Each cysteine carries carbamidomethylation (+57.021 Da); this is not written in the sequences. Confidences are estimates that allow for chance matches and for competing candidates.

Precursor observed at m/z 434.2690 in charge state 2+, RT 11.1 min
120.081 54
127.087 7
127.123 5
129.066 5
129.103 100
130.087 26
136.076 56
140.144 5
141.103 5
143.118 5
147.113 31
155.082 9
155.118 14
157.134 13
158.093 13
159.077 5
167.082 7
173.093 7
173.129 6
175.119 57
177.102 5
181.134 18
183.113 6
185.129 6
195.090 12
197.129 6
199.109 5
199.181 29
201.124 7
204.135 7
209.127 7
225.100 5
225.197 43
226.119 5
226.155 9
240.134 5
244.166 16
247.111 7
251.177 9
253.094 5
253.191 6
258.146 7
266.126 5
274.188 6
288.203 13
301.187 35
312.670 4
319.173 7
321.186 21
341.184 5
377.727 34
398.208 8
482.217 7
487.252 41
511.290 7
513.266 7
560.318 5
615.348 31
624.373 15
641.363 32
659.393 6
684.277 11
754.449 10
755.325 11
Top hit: unassigned

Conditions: The sample comes from Homo sapiens. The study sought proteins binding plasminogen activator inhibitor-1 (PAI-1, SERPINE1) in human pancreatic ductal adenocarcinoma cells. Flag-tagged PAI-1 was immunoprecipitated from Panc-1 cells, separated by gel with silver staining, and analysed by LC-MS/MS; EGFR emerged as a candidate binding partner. Experimental condition: strain: Panc-1; material: pancreatic ductal adenocarcinoma cells; treatment: pull-down with bait Flag-PAI-1; extract: anti-Flag immunoprecipitate. The protease used was trypsin. These are HCD spectra acquired on Q Exactive Plus.